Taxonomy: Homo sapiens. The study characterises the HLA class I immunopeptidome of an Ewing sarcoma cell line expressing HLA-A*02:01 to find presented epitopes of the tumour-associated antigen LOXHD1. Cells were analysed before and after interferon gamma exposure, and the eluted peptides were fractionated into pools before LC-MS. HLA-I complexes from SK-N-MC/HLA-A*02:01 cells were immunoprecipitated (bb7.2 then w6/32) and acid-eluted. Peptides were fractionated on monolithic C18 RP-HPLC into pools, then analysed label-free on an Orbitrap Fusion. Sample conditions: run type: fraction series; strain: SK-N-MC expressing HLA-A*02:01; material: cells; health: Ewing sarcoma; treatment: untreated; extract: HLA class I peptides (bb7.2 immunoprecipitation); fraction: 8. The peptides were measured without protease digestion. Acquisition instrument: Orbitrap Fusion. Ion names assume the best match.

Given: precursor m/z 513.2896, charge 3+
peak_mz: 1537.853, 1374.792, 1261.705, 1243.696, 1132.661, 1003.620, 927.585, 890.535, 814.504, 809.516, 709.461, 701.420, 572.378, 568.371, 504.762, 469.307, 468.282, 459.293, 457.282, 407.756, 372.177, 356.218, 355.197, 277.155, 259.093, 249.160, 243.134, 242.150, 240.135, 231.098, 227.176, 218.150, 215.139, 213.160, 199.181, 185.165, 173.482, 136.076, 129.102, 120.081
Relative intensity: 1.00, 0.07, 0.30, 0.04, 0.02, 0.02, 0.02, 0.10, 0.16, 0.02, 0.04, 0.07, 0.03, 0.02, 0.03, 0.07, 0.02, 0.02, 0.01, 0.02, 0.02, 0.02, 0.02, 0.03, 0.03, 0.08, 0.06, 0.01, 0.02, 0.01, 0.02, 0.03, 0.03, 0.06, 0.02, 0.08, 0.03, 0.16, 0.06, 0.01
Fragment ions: 136.076 is imm. Y; 249.160 is a2; 277.155 is b2; 355.197 is PEK internal; 372.177 is LEE internal; 468.282 is LPEK internal; 709.461 is PEKLKL internal; 890.535 is y7; 1003.620 is y8; 1132.661 is y9; 1243.696 is b10; 1261.705 is y10; 1374.792 is y11; 1537.853 is parent
First choice: YLEELPEKLKLY (99%)
Molecular formula: C74H116N14O21 | Precursor error: +2.0 ppm | Explained intensity: 66% | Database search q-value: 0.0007 | Stretches of unproven order: P6-K10, L11-Y12
Likely also present: VLIEILQKA, 2+, precursor 513.83. Ions: 213.160 is b2; 218.150 is y2; 459.293 is y4; 568.371 is b5; 572.378 is y5; 701.420 is y6; 809.516 is b7; 814.504 is y7; 927.585 is y8